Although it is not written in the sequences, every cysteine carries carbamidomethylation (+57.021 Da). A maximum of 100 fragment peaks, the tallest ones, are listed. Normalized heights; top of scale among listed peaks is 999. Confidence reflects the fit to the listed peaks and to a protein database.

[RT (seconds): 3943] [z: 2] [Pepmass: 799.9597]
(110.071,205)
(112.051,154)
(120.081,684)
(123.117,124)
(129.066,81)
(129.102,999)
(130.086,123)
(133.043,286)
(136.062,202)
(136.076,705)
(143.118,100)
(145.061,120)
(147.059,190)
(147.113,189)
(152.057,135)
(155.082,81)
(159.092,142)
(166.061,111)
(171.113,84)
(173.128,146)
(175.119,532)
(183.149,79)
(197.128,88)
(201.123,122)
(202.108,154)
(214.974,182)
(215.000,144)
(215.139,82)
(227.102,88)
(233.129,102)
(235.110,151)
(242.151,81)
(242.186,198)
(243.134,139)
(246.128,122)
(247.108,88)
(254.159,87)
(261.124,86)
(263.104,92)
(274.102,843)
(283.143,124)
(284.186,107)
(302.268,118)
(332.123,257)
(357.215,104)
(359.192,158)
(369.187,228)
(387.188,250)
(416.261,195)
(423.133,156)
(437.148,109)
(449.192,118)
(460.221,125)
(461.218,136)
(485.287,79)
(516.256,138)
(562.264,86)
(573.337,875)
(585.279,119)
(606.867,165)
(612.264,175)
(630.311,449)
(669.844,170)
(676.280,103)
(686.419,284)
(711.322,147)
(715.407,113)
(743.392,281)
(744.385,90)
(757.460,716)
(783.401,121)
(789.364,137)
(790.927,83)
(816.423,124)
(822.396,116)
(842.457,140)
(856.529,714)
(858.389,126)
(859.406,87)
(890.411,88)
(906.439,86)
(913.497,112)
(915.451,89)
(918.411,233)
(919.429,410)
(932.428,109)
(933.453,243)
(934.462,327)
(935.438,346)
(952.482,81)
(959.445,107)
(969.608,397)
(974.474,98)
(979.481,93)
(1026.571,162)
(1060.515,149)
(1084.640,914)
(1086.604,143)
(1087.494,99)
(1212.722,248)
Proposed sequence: SGELKDIVAIPTSIR
Posterior probability: 0.99
PTMs: none; Elemental formula: C70H123N19O23; Precursor mass error: +0.6 ppm; Share of listed intensity explained: 36%; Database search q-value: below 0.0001
Explained peaks: 145.061 [b2]; 175.119 [y1]; 274.102 [b3]; 357.215 [internal LKD]; 359.192 [a4]; 387.188 [b4]; 573.337 [y5]; 606.867 [y11++]; 630.311 [b6]; 686.419 [y6]; 743.392 [b7]; 757.460 [y7]; 842.457 [b8]; 856.529 [y8]; 913.497 [b9]; 969.608 [y9]; 1026.571 [b10]; 1084.640 [y10]; 1212.722 [y11]

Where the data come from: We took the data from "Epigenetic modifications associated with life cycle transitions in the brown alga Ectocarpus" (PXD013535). The specimen is from Ectocarpus siliculosus. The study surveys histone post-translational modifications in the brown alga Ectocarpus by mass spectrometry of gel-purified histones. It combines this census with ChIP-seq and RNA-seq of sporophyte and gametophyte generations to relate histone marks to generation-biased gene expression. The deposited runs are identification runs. Recorded for this sample: strain: Ec32; material: histones from isolated nuclei; extract: acid-extracted histones, SDS-PAGE gel band, protease digest. Enzyme used for proteolysis: trypsin. The instrument was Q Exactive HF-X, and the fragmentation method was HCD.